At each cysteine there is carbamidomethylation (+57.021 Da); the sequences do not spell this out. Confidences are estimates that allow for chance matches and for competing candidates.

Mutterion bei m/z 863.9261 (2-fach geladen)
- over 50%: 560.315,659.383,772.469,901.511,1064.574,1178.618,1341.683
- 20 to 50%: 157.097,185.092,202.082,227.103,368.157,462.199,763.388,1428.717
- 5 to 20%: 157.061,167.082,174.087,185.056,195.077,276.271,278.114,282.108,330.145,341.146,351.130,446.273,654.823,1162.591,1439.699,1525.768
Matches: {"SNPSYNYEIVNRASL": "very high, 99%"}
Mods: none; Calculated monoisotopic mass: 1725.8322 Da; Cleavages seen: 10 of 14; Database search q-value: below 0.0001; From protein: Cytoplasmic dynein 1 heavy chain 1 (Dync1h1, Q9JHU4); Precursor neutral mass: 1725.838 Da; Order not fixed by the main ion series: S1-N2, R12-L15
Ion assignments: 157.10 int(PS-CO); 167.08 int(PS-H2O); 174.09 a2; 185.06 b2-NH3; 185.09 int(PS); 202.08 b2; 278.11 int(YN); 282.11 b3-NH3; 368.16 b4-H2O; 446.27 y4; 462.20 int(NPSY); 560.32 y5; 659.38 y6; 763.39 y13^2+; 772.47 y7; 901.51 y8; 1064.57 y9; 1178.62 y10; 1341.68 y11; 1428.72 y12; 1525.77 y13

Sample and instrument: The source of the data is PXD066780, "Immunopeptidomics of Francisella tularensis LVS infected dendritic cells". The study identifies MHC class II peptides from Francisella tularensis presented by mouse bone marrow-derived dendritic cells infected with the LVS strain or its dsbA deletion mutant, with lipopolysaccharide-stimulated uninfected cells as controls. It also compares the proteomes of in vitro cultured LVS and LVS dsbA mutant bacteria by label-free quantitation. The workflow contained no protease digestion step. MS instrument: Q Exactive.